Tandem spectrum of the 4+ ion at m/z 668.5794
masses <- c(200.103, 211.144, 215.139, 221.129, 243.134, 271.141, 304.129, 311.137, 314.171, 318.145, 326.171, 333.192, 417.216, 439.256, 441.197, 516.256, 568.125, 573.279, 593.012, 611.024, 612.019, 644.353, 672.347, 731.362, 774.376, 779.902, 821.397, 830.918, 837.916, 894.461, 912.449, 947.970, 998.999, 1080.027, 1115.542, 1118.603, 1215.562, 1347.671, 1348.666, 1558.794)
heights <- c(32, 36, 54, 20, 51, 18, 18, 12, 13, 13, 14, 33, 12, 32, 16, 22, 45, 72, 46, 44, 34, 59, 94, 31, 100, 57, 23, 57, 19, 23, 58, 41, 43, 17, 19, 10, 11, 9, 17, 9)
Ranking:
1. LEAQAYTAYLSGMLRFEHQEWK: 90%
Mods: none
Chemical formula: C122H179N31O35S
Theoretical neutral mass: 2670.2901 Da
Precursor mass error: -0.6 ppm
Bonds covered: 9 of 21
Neutral mass: 2670.288 Da
Stretches of unproven order: L1-E2, Y6-T7, S11-E20, W21-K22
Assigned peaks: 215.139 a2 | 243.134 b2 | 271.141 internal AQA | 314.171 b3 | 333.192 y2 | 774.376 y12 2+ | 830.918 y13 2+ | 912.449 y14 2+ | 947.970 y15 2+ | 1080.027 y17 2+ | 1115.542 y18 2+

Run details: Sampled organism(s): Mus musculus. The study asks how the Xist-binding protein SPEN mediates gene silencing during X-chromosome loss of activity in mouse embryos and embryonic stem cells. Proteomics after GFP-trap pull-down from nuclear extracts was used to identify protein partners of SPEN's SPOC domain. Protein cleavage by trypsin. Instrument used: Q Exactive HF-X. Fragmentation used: HCD.